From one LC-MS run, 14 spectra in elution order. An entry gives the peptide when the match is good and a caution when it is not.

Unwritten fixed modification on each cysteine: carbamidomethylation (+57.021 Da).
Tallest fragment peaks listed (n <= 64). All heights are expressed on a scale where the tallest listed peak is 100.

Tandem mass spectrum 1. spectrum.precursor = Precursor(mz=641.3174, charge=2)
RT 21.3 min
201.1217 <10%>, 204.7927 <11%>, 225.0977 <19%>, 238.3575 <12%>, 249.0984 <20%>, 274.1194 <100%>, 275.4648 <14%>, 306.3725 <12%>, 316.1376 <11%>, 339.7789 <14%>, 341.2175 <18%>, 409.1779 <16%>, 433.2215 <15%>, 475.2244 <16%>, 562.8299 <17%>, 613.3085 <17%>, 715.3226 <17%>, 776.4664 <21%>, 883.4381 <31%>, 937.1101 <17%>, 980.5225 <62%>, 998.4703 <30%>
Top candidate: DWDAARPVSHK
Match probability: 0.40
Measured neutral mass: 1280.620 Da
Fragment assignments:
* 225.0977 = internal-SH
* 274.1194 = a2
* 715.3226 = b6
* 776.4664 = y7-H2O
* 980.5225 = y9
* 998.4703 = b9

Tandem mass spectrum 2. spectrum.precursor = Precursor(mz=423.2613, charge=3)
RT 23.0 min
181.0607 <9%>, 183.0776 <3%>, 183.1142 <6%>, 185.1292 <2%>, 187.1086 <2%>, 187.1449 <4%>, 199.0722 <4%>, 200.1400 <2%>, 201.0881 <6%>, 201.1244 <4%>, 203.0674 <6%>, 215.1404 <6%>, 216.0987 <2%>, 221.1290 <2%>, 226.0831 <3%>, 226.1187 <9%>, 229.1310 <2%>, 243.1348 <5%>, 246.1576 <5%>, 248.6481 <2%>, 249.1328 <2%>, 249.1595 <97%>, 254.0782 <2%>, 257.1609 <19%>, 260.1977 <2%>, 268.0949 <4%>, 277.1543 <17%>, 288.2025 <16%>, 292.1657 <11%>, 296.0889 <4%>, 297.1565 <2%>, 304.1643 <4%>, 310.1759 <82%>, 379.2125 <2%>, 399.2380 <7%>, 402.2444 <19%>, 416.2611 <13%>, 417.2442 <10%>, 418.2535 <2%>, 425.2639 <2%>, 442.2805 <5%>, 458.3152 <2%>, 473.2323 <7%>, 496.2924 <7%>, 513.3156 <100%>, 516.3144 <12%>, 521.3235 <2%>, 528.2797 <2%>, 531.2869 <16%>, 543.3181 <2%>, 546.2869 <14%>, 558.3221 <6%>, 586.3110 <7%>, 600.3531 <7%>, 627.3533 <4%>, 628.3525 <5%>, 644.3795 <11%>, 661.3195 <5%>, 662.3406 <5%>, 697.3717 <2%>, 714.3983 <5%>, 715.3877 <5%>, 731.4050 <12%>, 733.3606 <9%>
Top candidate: unknown
Measured neutral mass: 1266.762 Da

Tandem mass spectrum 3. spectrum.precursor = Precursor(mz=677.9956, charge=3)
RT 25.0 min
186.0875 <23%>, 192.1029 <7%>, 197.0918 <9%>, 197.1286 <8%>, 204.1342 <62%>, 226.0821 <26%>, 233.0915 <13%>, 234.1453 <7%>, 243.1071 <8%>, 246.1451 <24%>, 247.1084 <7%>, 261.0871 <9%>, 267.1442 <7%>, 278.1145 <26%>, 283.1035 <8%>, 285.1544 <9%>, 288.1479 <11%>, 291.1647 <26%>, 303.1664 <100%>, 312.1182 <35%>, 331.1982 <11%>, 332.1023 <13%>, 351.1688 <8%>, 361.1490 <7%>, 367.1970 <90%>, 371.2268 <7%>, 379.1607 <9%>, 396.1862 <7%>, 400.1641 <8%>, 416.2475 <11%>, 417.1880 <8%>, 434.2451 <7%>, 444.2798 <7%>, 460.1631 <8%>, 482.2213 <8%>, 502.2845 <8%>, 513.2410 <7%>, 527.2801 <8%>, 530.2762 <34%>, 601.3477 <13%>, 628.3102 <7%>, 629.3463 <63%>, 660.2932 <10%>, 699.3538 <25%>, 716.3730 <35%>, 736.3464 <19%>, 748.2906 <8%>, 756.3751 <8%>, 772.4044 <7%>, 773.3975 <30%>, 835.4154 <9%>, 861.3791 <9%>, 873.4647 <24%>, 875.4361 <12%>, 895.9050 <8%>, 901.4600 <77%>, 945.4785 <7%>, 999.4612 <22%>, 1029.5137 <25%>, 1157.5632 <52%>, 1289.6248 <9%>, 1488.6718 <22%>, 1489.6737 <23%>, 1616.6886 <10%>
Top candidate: no reliable match
Measured neutral mass: 2030.965 Da

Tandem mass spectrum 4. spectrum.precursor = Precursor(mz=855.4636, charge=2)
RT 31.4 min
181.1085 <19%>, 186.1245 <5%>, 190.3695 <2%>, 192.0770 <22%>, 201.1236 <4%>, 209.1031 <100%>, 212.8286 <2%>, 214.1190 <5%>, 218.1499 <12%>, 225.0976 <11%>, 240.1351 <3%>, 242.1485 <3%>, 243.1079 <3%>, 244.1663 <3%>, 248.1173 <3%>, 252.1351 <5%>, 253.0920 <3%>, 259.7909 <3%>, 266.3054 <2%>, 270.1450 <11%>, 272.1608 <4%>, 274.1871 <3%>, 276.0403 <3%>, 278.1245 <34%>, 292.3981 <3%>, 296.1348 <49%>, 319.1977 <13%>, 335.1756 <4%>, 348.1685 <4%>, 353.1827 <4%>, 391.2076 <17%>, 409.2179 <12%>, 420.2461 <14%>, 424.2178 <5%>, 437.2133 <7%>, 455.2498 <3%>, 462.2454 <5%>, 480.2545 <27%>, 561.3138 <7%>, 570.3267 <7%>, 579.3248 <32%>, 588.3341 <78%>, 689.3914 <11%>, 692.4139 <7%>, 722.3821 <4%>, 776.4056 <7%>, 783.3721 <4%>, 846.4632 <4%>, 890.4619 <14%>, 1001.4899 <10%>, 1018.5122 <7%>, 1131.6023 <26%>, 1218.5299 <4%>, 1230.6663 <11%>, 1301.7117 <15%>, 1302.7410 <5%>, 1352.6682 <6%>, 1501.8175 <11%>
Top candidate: unidentified
Measured neutral mass: 1708.913 Da

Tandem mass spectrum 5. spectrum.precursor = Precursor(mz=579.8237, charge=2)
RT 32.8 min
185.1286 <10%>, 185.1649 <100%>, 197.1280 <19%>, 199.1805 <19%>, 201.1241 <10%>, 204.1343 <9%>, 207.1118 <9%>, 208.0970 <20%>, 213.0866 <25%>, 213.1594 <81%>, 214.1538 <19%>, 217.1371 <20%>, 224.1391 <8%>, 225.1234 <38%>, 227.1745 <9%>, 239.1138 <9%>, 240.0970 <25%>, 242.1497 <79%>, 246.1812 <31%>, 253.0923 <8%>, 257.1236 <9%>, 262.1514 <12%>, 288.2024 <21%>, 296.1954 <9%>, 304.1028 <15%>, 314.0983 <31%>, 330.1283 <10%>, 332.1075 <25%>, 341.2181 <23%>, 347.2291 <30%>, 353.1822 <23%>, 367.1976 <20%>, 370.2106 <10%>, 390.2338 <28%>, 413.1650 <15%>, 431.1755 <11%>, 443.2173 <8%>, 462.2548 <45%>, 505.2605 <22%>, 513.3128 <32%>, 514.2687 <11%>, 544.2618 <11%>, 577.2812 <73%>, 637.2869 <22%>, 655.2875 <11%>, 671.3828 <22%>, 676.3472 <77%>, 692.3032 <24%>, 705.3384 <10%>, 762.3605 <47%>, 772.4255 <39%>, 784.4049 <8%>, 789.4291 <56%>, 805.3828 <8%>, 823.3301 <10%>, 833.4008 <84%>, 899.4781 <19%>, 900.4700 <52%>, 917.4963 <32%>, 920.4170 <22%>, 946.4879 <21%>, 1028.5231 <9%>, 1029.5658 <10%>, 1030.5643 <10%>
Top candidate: IQQLVDDTVK
Match probability: 0.99
Mods: none
Measured neutral mass: 1157.633 Da
Fragment assignments:
* 214.1538 = a2
* 224.1391 = b2-H2O
* 225.1234 = b2-NH3
* 242.1497 = b2
* 246.1812 = y2
* 314.0983 = internal-DDT-H2O
* 330.1283 = internal-VDD
* 332.1075 = internal-DDT
* 341.2181 = internal-QLV
* 347.2291 = y3
* 353.1822 = b3-NH3
* 370.2106 = b3
* 431.1755 = internal-VDDT
* 462.2548 = y4
* 514.2687 = y9-H2O²⁺
* 577.2812 = y5
* 676.3472 = y6
* 789.4291 = y7
* 899.4781 = y8-H2O
* 900.4700 = y8-NH3
* 917.4963 = y8
* 1028.5231 = y9-NH3
Another precursor seems to contribute: VLIAGAEDGSVK (2+), giving b2 213.1594, y4 390.2338, y5 505.2605, y7 705.3384, y8 762.3605, y9 833.4008, y10 946.4879

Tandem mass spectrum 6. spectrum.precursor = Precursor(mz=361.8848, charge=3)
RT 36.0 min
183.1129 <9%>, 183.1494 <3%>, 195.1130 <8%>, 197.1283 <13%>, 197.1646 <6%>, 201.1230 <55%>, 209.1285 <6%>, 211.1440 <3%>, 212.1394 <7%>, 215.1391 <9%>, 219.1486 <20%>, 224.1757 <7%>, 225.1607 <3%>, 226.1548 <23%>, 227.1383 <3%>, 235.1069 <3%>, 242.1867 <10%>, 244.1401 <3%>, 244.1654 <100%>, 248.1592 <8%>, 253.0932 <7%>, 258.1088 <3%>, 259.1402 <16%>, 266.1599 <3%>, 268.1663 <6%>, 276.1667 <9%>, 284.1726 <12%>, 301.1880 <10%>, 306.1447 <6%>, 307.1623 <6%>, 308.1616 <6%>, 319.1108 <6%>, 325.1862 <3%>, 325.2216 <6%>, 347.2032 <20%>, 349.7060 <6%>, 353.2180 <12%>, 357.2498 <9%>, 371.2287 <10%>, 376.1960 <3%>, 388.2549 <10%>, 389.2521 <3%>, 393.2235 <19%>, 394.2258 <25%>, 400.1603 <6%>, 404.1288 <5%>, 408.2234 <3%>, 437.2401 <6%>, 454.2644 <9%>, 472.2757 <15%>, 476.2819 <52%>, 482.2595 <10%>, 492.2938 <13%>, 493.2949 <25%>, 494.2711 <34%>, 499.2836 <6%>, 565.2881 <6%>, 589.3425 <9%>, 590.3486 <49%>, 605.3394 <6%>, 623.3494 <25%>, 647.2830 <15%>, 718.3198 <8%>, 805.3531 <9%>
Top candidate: KLEQLDLPK
Match probability: 0.95
Mods: none
Measured neutral mass: 1082.633 Da
Fragment assignments:
* 224.1757 = b2-H2O
* 225.1607 = b2-NH3
* 226.1548 = y2-H2O
* 227.1383 = y2-NH3
* 242.1867 = b2
* 244.1654 = y2
* 353.2180 = b3-H2O
* 357.2498 = y3
* 371.2287 = b3
* 454.2644 = y4-H2O
* 472.2757 = y4
* 482.2595 = b4-NH3
* 499.2836 = b4

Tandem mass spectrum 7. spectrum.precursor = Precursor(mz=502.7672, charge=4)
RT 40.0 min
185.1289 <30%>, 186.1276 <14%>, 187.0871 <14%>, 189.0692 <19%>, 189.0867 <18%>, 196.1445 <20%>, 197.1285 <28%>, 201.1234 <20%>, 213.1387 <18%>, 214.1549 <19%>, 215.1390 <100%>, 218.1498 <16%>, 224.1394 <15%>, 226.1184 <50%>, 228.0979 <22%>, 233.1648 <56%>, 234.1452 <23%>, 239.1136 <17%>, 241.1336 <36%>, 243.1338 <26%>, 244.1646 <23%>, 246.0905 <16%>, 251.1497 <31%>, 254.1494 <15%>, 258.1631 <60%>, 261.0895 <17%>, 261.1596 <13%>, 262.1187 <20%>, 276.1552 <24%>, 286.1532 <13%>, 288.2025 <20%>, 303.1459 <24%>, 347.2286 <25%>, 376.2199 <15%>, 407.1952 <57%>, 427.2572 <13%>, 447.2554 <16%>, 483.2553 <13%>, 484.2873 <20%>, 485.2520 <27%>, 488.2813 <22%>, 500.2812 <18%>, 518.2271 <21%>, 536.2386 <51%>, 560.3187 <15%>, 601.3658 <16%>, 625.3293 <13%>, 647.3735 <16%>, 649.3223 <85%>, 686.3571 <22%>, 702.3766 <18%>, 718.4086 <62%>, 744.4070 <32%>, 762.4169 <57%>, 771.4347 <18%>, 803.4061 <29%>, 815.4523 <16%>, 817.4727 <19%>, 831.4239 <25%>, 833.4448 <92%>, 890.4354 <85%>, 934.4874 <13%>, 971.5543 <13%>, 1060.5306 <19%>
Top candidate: AISTGLNENHSLSSLHLSK
Match probability: 0.90
Mods: none
Measured neutral mass: 2007.040 Da
Fragment assignments:
* 185.1289 = b2
* 234.1452 = y2
* 244.1646 = a3
* 254.1494 = b3-H2O
* 347.2286 = y3
* 484.2873 = y4
* 771.4347 = y7
* 831.4239 = b16²⁺
* 971.5543 = y9
Another precursor seems to contribute: WVASLASAAK (2+), giving y2 218.1498, b2 286.1532, y4 376.2199, y5 447.2554, y7 647.3735, y8 718.4086

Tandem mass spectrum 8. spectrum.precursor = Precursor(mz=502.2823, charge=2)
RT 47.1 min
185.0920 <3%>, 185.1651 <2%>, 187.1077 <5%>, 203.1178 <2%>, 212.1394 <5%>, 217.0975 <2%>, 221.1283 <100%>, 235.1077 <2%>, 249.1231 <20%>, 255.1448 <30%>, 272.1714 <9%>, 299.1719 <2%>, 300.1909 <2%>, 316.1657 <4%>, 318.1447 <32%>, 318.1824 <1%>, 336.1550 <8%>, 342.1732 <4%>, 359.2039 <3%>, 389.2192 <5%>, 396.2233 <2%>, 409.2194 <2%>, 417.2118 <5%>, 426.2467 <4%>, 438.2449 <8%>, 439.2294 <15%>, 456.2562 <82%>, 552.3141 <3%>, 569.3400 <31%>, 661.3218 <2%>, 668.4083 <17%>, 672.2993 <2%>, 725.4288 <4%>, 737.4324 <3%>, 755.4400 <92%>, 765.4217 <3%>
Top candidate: unassigned
Measured neutral mass: 1002.550 Da

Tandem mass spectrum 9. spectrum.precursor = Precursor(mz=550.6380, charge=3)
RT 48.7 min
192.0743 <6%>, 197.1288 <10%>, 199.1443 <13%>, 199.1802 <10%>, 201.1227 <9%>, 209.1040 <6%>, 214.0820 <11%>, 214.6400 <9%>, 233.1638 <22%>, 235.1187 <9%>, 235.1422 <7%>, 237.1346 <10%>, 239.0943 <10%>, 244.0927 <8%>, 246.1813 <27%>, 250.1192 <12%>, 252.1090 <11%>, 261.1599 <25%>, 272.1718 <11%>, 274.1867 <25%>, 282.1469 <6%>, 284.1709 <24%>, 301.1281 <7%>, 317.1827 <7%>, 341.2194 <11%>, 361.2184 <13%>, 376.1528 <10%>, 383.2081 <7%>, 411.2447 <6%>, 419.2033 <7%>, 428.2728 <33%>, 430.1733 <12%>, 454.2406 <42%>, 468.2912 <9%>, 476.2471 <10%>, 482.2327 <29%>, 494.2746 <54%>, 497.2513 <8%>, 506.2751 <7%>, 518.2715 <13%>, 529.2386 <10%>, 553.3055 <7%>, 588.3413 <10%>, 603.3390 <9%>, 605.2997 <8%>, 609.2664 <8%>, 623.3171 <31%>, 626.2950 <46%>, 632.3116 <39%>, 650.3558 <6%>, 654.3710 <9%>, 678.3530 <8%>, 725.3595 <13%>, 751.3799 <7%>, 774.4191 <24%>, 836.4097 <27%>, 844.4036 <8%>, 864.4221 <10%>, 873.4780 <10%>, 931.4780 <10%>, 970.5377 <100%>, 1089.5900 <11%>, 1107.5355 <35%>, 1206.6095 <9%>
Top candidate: VVGSSLHPVWNEVVK
Match probability: 0.95
Mods: none
Measured neutral mass: 1648.892 Da
Fragment assignments:
* 199.1443 = b2
* 246.1813 = y2
* 588.3413 = y5
* 654.3710 = y11²⁺
* 774.4191 = y6
* 873.4780 = y7
* 970.5377 = y8
* 1089.5900 = y9-H2O

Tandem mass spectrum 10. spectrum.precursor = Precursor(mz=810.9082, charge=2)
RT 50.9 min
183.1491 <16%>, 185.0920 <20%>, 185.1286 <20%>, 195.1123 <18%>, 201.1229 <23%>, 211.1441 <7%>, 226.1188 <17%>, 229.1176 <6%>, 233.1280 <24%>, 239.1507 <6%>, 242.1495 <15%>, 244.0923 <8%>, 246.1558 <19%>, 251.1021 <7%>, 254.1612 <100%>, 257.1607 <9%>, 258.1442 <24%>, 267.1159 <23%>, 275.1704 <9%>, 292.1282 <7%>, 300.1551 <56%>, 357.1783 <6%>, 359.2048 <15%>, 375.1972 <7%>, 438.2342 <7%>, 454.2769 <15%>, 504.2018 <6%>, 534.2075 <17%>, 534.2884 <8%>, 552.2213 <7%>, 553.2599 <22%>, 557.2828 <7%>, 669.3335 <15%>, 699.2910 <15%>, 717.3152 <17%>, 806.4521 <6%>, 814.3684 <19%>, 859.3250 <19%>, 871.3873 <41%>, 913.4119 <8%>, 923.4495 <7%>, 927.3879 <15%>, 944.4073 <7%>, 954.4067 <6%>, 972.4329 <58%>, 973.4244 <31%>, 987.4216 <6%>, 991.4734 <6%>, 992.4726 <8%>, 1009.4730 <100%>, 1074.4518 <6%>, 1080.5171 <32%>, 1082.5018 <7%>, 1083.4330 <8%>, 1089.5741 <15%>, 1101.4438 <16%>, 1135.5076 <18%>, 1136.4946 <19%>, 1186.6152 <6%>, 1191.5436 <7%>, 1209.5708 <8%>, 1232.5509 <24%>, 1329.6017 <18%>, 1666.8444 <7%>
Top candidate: LADLQAPGGEYFPSR
Match probability: 0.90
Mods: none
Measured neutral mass: 1619.802 Da
Fragment assignments:
* 185.1286 = b2
* 226.1188 = internal-APG
* 244.0923 = internal-GGE
* 300.1551 = b3
* 357.1783 = internal-DLQ
* 359.2048 = y3
* 669.3335 = y5
* 991.4734 = y9-H2O
* 1009.4730 = y9
* 1080.5171 = y10
* 1191.5436 = y11-NH3

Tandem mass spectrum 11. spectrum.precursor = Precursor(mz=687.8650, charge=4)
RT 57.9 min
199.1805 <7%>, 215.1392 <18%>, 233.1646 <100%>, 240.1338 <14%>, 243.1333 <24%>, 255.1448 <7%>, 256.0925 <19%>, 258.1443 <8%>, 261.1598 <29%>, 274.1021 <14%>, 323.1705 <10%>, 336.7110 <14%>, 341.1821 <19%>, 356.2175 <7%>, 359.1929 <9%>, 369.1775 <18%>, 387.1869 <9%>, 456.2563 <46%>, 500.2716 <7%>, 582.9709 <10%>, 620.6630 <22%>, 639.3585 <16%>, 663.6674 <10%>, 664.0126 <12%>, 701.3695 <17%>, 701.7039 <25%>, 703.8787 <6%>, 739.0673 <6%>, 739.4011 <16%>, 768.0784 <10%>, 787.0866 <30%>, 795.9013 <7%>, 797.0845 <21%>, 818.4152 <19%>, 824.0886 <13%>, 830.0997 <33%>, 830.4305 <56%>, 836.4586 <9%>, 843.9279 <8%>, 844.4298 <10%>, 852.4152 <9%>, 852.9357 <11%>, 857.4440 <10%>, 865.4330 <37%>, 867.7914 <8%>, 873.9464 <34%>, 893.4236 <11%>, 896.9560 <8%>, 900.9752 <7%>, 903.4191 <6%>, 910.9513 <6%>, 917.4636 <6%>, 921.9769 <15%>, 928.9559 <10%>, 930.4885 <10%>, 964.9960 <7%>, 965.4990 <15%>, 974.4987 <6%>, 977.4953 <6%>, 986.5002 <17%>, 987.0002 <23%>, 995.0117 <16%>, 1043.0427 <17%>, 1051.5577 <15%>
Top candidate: FLEGSIIEIPNEERREYLTNVAR
Match probability: 0.98
Mods: none
Measured neutral mass: 2747.431 Da
Fragment assignments:
* 215.1392 = internal-LT
* 233.1646 = a2
* 240.1338 = internal-GSI-H2O
* 243.1333 = internal-LE
* 256.0925 = internal-EGS-H2O
* 258.1443 = internal-GSI
* 261.1598 = b2
* 274.1021 = internal-EGS
* 356.2175 = internal-IIE
* 387.1869 = internal-LEGS
* 582.9709 = y14³⁺
* 620.6630 = y15³⁺
* 639.3585 = y10²⁺
* 701.3695 = y17³⁺
* 701.7039 = y17³⁺+i
* 703.8787 = y11²⁺
* 739.0673 = y18³⁺
* 739.4011 = y18³⁺+i
* 768.0784 = y19³⁺
* 787.0866 = y20³⁺
* 830.0997 = y21³⁺
* 830.4305 = y21³⁺+i
* 836.4586 = y7
* 865.4330 = y14-NH3²⁺
* 867.7914 = y22³⁺
* 873.9464 = y14²⁺
* 921.9769 = y15-NH3²⁺
* 930.4885 = y15²⁺
* 965.4990 = y8
* 986.5002 = y16-NH3²⁺
* 987.0002 = y16-NH3²⁺+i
* 995.0117 = y16²⁺
* 1043.0427 = y17-NH3²⁺
* 1051.5577 = y17²⁺

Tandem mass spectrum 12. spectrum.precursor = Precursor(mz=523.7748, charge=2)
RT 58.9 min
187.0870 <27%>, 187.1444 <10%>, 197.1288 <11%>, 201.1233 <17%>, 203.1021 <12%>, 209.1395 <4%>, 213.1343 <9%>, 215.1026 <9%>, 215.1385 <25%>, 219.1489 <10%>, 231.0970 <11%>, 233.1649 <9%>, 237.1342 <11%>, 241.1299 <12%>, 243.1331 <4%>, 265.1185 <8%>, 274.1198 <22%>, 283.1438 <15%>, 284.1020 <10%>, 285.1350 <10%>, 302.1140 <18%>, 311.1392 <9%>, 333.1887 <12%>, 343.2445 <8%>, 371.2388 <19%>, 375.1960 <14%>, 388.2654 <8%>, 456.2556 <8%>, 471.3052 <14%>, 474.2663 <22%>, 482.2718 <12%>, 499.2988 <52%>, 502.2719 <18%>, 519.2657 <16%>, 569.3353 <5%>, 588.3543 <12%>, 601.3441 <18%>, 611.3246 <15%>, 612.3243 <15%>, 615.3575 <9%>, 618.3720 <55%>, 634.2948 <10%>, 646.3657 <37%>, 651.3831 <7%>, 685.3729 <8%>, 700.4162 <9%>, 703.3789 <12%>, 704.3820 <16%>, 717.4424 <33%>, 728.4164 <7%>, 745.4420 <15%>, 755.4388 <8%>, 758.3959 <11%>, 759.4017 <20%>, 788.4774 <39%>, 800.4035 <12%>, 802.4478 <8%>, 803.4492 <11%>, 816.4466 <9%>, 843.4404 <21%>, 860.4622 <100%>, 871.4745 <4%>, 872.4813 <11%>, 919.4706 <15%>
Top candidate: unassigned
Measured neutral mass: 1045.535 Da

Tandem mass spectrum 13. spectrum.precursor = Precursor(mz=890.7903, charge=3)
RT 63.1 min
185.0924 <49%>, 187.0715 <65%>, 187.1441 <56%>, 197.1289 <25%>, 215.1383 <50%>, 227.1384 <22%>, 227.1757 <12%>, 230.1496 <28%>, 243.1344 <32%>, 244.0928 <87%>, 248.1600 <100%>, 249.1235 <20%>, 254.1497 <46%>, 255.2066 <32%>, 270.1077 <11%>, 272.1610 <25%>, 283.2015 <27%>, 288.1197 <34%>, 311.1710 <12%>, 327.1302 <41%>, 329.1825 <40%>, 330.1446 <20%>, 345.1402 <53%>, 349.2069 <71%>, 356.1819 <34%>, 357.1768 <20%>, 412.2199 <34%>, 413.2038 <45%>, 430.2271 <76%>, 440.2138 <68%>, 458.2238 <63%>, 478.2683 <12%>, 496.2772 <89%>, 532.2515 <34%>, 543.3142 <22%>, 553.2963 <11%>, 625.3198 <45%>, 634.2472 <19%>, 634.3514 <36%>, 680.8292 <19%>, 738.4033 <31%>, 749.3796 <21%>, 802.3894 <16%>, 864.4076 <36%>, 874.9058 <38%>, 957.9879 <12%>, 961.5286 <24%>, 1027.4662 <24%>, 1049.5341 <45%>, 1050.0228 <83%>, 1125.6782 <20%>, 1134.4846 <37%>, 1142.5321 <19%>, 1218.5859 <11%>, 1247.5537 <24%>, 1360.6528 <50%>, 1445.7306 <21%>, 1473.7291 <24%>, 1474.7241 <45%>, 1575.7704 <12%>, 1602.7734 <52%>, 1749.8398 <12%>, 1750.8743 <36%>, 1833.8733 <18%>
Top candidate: unknown
Measured neutral mass: 2669.349 Da

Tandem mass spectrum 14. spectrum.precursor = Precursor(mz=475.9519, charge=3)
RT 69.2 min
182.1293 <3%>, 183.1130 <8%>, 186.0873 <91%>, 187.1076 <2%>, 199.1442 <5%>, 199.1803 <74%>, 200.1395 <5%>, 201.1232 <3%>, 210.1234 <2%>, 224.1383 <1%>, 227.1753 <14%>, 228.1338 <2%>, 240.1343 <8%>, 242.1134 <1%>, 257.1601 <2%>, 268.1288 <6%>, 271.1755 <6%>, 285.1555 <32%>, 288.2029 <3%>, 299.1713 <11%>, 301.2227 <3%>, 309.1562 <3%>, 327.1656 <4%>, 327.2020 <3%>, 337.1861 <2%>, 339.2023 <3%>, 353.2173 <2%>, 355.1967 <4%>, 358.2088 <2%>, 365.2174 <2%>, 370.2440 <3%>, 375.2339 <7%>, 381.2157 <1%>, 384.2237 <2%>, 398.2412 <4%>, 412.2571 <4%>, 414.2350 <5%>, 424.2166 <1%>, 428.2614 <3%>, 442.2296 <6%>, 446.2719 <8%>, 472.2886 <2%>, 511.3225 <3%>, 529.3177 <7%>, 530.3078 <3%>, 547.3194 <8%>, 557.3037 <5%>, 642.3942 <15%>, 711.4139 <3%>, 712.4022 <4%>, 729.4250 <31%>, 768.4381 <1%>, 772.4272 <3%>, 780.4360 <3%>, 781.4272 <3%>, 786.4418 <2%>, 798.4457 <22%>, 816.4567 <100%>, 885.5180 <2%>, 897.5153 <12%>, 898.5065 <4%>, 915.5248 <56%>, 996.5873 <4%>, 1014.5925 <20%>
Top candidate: none found
Measured neutral mass: 1424.834 Da

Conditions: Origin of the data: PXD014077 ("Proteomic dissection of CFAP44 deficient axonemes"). Source organism: Leishmania mexicana MHOM/GT/2001/U1103. The sample: strain: MHOM/GT/2001/U1103 Cas9 T7; material: flagellar skeletons (axonemes) of promastigotes; genotype: parental (Cas9 T7); extract: detergent- and salt-insoluble flagellar skeleton fraction. Digest: trypsin. Instrument used: Q Exactive. Fragmentation used: HCD.